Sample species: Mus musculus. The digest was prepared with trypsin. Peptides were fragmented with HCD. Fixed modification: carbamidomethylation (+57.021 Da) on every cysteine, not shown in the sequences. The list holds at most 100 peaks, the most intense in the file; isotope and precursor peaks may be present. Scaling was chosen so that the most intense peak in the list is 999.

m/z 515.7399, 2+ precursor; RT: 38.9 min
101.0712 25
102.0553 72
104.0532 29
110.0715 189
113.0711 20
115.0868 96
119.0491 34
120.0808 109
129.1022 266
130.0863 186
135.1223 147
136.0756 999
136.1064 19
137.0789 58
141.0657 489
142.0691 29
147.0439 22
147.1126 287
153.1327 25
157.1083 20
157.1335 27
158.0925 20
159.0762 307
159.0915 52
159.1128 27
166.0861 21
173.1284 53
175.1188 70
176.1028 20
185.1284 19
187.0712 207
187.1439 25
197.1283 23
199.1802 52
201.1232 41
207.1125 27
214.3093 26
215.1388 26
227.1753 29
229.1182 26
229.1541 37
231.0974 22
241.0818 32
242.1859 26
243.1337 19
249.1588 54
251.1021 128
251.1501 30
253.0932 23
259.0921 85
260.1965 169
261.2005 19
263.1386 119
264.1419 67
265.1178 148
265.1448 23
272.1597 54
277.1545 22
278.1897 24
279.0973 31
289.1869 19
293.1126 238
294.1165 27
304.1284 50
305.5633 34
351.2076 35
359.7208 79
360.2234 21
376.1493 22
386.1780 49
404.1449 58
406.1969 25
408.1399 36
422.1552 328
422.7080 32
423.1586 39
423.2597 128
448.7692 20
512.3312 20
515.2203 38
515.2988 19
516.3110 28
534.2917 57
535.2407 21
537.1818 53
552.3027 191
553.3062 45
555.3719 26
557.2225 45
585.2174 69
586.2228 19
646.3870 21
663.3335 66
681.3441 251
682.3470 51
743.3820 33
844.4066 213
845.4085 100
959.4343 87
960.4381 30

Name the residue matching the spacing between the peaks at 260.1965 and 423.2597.
Here the gap is 163.0632, a match for tyrosine (Y) with its residue mass of 163.0633.

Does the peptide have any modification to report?
No.

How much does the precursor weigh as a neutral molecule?
(m/z − 1.00728) × 2 = 1029.465 Da.

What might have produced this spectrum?
ADYEEYIK
ID confidence: 99%

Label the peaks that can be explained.
mz,ion
102.0553,imm E
129.1022,y1-H2O
130.0863,y1-NH3
136.0756,imm Y
137.0789,imm Y 13C
147.1126,y1
159.0762,a2
187.0712,b2
231.0974,int. EE-CO
241.0818,int. EE-H2O
242.1859,y2-H2O
249.1588,int. YI-CO
251.1021,int. DY-CO
259.0921,int. EE
260.1965,y2
261.2005,y2 13C
265.1178,int. YE-CO
277.1545,int. YI
279.0973,int. DY
293.1126,int. YE
294.1165,int. YE 13C
404.1449,int. YEE-H2O
406.1969,int. EYI
408.1399,int. DYE
422.1552,int. YEE
422.7080,y6++
423.1586,int. YEE 13C
423.2597,y3
534.2917,y4-H2O
535.2407,int. EEYI
537.1818,int. DYEE
552.3027,y4
553.3062,y4 13C
585.2174,int. YEEY
586.2228,int. YEEY 13C
663.3335,y5-H2O
681.3441,y5
682.3470,y5 13C
844.4066,y6
845.4085,y6 13C
959.4343,y7
960.4381,y7 13C